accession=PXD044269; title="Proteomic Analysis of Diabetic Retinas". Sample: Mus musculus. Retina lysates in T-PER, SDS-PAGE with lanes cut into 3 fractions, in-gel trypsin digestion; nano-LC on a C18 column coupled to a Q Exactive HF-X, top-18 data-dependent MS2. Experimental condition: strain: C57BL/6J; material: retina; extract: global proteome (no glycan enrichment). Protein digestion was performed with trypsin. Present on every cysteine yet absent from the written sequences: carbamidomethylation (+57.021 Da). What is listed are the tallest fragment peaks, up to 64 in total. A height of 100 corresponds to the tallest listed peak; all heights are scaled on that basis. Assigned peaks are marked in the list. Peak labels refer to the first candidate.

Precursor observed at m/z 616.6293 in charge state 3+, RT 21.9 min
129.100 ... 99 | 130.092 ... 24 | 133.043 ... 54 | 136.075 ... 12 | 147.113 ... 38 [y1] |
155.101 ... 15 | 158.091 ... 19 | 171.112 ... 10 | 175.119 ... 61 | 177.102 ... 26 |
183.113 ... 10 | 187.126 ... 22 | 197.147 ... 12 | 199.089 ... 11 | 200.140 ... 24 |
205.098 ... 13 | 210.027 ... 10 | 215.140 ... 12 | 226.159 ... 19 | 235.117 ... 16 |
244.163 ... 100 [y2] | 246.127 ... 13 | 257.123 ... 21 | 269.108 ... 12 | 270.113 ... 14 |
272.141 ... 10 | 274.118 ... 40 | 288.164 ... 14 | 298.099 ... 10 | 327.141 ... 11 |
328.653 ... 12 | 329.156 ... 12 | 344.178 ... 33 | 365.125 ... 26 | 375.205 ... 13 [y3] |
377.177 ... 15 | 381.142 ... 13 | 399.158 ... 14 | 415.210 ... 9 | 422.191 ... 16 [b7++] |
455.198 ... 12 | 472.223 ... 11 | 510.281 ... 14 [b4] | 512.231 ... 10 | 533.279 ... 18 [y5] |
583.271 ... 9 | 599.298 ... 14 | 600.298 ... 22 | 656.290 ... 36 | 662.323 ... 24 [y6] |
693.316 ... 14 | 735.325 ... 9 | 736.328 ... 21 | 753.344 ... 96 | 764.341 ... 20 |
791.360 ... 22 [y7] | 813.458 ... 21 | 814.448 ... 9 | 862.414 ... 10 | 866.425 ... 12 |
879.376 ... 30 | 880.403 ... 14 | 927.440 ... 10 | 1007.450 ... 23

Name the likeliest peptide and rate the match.
1. KLMHM(ox)ADTIEEGTMPK (fairly confident, 90%)
2. KLM(ox)HMADTIEEGTMPK (doubtful, 5%)
Apparently also in the isolation window: GFCLPPHCSR/2 at m/z 615.78, with y1 175.12, b2 205.10, b3 365.13, y5 656.29, y6 753.34, y7 866.43